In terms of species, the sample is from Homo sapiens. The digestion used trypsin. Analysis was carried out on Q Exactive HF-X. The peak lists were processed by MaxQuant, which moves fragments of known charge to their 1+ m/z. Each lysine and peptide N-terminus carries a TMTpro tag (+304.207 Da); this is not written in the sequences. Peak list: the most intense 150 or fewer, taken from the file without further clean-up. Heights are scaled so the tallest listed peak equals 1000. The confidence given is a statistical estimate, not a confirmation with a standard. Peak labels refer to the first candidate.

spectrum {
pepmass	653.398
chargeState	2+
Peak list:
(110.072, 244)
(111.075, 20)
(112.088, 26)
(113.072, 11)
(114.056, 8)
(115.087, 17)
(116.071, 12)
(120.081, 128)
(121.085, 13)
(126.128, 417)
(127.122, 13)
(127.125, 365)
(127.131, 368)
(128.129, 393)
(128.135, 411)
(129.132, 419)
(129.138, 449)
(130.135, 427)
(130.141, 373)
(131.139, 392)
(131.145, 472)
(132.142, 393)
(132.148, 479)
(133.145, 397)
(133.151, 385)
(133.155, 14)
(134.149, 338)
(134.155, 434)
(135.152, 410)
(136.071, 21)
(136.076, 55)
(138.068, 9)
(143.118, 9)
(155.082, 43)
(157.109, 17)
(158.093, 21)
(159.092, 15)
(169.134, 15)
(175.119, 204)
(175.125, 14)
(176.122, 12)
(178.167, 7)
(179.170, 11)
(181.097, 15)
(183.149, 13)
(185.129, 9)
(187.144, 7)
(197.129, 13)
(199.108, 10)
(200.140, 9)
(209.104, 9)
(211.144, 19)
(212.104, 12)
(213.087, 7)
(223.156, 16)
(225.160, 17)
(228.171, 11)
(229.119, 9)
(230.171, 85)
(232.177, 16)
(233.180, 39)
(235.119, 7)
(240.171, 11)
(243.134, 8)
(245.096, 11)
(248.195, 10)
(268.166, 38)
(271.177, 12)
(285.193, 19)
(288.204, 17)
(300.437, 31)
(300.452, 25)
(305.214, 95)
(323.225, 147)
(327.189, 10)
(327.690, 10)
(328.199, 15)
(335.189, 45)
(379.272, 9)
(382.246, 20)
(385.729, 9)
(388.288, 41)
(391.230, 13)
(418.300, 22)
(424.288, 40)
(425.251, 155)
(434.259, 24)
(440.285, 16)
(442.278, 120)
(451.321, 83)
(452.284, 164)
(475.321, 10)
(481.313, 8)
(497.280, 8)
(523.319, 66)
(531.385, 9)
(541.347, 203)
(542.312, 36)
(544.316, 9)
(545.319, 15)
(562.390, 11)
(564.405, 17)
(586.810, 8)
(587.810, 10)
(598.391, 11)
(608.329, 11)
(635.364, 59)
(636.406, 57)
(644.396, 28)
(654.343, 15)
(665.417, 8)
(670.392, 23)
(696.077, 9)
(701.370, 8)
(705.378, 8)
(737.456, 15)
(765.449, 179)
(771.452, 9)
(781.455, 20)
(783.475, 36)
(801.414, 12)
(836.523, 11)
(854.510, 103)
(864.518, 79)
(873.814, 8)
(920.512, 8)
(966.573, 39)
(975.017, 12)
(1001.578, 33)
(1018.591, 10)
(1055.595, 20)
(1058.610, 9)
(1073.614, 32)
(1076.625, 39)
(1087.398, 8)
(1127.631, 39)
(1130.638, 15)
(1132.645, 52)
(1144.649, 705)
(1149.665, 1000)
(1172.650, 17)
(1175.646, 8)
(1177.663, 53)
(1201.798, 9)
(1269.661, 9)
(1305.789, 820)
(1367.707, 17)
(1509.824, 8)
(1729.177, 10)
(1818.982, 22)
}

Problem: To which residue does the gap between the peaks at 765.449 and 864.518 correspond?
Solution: The gap amounts to 99.069; the matching residue is valine (V) at residue mass 99.068.

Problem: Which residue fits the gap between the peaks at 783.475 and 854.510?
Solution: The gap comes to 71.035. The residue that fits is alanine (A), residue mass 71.037.

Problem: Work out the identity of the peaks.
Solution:
175.12: y(1) +R
288.20: y(2) +L
442.28: y(4) +PG
541.35: y(5) +V
271.18: y(5)++
670.39: y(6) +E
783.48: y(7) +L
854.51: y(8) +A
452.28: b(1) +F
523.32: b(2) +A
636.41: b(3) +L
765.45: b(4) +E
864.52: b(5) +V
1018.59: b(7) +PG
157.11: y(1)-H2O
158.09: y(1)-NH3
328.20: y(3)-NH3
425.25: y(4)-NH3
327.19: y(6)-NH3++
424.29: a(1)
737.46: a(4)
836.52: a(5)
644.40: precursor-H2O++
1305.79: precursor
268.17: int(PGL)
112.09: immonium R-NH3
120.08: immonium F
305.21: tag ion
126.13: tag reporter
127.12: tag reporter
127.13: tag reporter
127.13: tag reporter
128.13: tag reporter
128.14: tag reporter
129.13: tag reporter
129.14: tag reporter
130.14: tag reporter
130.14: tag reporter
131.14: tag reporter
131.15: tag reporter
132.14: tag reporter
132.15: tag reporter
133.15: tag reporter
133.15: tag reporter
133.16: tag reporter
134.15: tag reporter
134.16: tag reporter
135.15: tag reporter
121.09: immonium F isotope
176.12: y(1) isotope

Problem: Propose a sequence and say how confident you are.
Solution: FALEVPGLR
Estimated probability: 99%

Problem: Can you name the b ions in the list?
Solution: b1, b2, b3, b4, b5 and b7.

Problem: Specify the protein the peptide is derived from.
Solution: tRNA (guanine(26)-N(2))-dimethyltransferase (TRMT1, Q9NXH9), residues 170 to 178.

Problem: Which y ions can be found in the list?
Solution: y1, y2, y4, y5, y6, y7 and y8.